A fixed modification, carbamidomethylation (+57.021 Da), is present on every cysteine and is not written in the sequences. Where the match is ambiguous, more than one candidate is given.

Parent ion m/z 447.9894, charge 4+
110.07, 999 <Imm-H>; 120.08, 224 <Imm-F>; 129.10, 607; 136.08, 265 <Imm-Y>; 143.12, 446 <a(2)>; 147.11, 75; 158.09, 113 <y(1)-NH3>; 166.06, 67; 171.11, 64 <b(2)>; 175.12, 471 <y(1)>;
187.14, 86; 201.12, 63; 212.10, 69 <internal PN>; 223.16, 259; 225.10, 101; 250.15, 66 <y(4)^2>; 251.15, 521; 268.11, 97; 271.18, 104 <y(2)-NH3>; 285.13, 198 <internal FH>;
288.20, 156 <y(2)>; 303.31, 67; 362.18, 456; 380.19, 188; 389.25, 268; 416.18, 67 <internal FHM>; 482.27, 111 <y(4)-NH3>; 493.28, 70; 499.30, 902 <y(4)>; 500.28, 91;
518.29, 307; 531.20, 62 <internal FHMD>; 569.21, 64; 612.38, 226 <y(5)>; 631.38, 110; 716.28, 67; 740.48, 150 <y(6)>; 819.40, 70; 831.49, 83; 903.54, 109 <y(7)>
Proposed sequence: AVFHMDNAYKIPNIR
Reliability: 99%
Lower-ranked matches: none close
PTMs: none; Theoretical neutral mass: 1787.9141 Da; Precursor error: +8.0 ppm; Bond coverage: 7 of 14; Protein: Xanthine dehydrogenase/oxidase (Xdh, Q00519); Residues: 884-898; Observed mass: 1787.928 Da; Stretches of unproven order: A1-V2, F3-A8, P12-N13

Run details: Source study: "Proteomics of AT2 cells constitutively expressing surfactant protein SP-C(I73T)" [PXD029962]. Species of origin: Mus musculus. Experimental condition: strain: C57BL/6J; material: isolated lung alveolar type 2 cells; genotype: wild type (WT/CreERT). Protease: trypsin. The mass spectrometer used was Q Exactive HF, with HCD as the fragmentation method.